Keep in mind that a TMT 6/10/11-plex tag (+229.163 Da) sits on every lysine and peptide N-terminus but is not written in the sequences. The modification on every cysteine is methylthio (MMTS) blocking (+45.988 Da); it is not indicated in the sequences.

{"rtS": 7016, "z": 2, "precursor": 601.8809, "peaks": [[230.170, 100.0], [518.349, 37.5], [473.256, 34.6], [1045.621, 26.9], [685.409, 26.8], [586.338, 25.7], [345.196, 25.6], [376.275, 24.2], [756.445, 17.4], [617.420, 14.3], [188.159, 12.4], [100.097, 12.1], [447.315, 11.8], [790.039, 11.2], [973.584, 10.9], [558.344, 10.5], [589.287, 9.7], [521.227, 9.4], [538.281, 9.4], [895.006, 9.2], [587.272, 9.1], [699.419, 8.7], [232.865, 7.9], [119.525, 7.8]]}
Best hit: DQLVAAK
Posterior probability: 0.99
Not ruled out: none in contention
Mods: only the fixed ones
Elemental formula: C48[13C]8H97N11[15N]2O15
Precursor error: +3.0 ppm
Bonds covered: 6 of 6
Protein match: Spectrin alpha chain, non-erythrocytic 1 (SPTAN1, G1T346)
Observed mass: 1201.747 Da
Fragment annotation:
376.275 → y1
447.315 → y2
518.349 → y3
617.420 → y4
345.196 → b1
473.256 → b2
586.338 → b3
685.409 → b4
756.445 → b5
558.344 → a3
230.170 → intact tag

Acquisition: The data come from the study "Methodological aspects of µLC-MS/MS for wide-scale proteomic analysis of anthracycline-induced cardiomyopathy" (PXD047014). The sample was obtained from Oryctolagus cuniculus. The peptides result from digestion with trypsin. Run on Q Exactive, fragmented with HCD.